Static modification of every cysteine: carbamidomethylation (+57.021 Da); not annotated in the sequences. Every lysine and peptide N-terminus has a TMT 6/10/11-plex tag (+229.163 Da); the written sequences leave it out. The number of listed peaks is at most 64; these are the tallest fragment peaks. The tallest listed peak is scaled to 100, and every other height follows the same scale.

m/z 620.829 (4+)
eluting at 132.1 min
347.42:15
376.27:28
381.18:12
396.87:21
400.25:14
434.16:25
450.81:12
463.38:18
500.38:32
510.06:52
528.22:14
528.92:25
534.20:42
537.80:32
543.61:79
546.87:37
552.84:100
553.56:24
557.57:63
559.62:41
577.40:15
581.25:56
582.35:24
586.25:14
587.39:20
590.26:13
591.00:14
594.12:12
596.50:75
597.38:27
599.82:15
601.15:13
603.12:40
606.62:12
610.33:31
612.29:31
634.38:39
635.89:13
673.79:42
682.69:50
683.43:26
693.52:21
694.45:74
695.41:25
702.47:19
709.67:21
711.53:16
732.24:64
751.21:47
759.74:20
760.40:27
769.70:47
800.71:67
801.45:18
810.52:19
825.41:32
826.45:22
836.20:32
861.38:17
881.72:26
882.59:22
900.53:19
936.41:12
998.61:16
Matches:
1) GLPITVAHVDGQTHMLFGSDR: 0.99
Theoretical neutral mass: 2479.2845 Da | Matched intensity: 51% | Bonds covered: 14 of 20 | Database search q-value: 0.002 | Protein: Glutathione S-transferase kappa 1 (GSTK1, Q9Y2Q3) | Residues: 182-202 | Organism: Homo sapiens | Cleavage: one end was not made by the enzyme | Order not fixed by the main ion series: G1-L2, P3-I4, D10-G11, T13-H14, G18-D20
Interpreted peaks:
b2: 400.25
y4: 434.16
b8++: 510.06
y14+++: 534.20
b14+++: 552.84
b9++: 559.62
y5: 581.25
y5 isotope: 582.35
y10++: 596.50
b4: 610.33
y12++: 682.69
a5 or b17+++: 683.43
b5-H2O: 693.52
y6: 694.45
y6 isotope: 695.41
b12++: 709.67
b5: 711.53
y13++ or y20+++: 732.24
b20+++: 769.70
y14++: 800.71
b6: 810.52
y7: 825.41
y15++: 836.20
b7: 881.72
y17++: 936.41

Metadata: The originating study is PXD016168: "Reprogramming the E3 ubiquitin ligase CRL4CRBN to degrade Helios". The sample under study is from Homo sapiens. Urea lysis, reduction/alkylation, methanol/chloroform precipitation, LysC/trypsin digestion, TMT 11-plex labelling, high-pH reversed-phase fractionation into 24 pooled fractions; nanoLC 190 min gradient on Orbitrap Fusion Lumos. Sample conditions: run type: fraction series; strain: Jurkat; material: cells; health: T-cell acute lymphoblastic leukemia cell line; time: 4 hours; tmt channels: vehicle (DMSO) x3, ALV1 1 µM, ALV2 1 µM; fraction: 14. Enzyme used for proteolysis: trypsin. MS/MS on Orbitrap Fusion Lumos, fragmentation by CID. Expect fragment mass errors of up to 0.5 m/z.